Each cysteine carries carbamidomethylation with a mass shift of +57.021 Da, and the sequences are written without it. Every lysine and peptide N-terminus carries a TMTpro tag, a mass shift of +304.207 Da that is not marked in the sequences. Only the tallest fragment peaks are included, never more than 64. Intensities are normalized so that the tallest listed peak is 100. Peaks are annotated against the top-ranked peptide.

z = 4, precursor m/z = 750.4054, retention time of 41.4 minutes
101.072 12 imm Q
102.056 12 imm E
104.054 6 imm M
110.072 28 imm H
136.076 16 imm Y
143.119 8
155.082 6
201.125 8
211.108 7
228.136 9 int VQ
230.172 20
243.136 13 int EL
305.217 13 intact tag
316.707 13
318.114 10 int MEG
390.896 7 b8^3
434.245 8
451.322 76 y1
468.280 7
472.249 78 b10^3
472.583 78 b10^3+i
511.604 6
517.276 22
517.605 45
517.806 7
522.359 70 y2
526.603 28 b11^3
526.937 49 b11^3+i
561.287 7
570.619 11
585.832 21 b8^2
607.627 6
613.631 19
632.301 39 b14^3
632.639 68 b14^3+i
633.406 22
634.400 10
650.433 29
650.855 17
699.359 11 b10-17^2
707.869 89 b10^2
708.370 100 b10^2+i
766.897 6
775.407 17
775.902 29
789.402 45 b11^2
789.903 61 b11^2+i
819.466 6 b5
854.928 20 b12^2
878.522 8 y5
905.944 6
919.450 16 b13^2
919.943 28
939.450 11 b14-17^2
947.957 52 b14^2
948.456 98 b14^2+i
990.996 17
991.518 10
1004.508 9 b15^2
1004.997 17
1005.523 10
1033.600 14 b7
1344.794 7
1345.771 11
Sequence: RGATELTHEDYMEGILEVQAK, confident, 99%
Calculated mass: 2997.5727 Da
Explained intensity: 73%
Bond coverage: 12 of 20
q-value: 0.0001
Protein's organism: Mus musculus
Observed mass: 2997.592 Da

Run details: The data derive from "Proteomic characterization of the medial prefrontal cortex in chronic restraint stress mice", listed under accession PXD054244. Material from Mus musculus was analysed. Chronic restraint stress was used to model depression in mice, and proteins of the medial prefrontal cortex were compared between stressed and control mice by TMT-labelled quantitative proteomics. Differential proteins were analysed for functional enrichment, pointing to synaptic function, autophagy and Wnt2b/beta-catenin signalling. Recorded for this sample: material: medial prefrontal cortex. Digest: trypsin. The experiment used Orbitrap Fusion Lumos as its mass spectrometer.